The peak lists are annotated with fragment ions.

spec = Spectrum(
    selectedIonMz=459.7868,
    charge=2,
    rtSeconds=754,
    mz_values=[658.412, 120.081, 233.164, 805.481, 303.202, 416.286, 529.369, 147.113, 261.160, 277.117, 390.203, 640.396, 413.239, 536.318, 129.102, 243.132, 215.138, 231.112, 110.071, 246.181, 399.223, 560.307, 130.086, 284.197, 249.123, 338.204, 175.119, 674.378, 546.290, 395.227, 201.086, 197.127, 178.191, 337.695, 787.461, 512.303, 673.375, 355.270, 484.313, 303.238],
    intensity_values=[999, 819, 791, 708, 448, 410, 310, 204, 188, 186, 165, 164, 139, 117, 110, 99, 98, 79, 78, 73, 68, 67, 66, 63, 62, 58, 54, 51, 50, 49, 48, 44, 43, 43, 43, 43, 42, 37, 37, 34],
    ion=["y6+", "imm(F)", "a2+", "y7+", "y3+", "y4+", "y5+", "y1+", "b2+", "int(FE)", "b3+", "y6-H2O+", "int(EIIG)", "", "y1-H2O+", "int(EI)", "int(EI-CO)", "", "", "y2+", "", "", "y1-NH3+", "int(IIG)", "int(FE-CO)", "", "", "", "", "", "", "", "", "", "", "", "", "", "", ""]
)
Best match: LFEIIGVK
Confidence: almost certain
Modifications: none
Calculated monoisotopic mass: 917.5586 Da
Precursor mass error: +0.5 ppm
Bonds covered: 7 of 7
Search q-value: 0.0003
Measured neutral mass: 917.559 Da
Order taken from the database: none

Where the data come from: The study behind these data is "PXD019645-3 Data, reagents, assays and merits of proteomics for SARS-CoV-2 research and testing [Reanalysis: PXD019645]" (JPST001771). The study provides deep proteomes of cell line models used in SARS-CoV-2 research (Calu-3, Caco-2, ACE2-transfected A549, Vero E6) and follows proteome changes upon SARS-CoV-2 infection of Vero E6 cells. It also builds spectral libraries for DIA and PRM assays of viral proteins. Cell lysates digested, peptides fractionated into many fractions (possibly stable isotope labelled), analysed by LC-MS/MS on an Orbitrap Fusion Lumos; reanalysed with MaxQuant. The sample: material: cells. Peptides were generated by digestion with trypsin. The mass spectrometer used for acquisition was Orbitrap Fusion Lumos.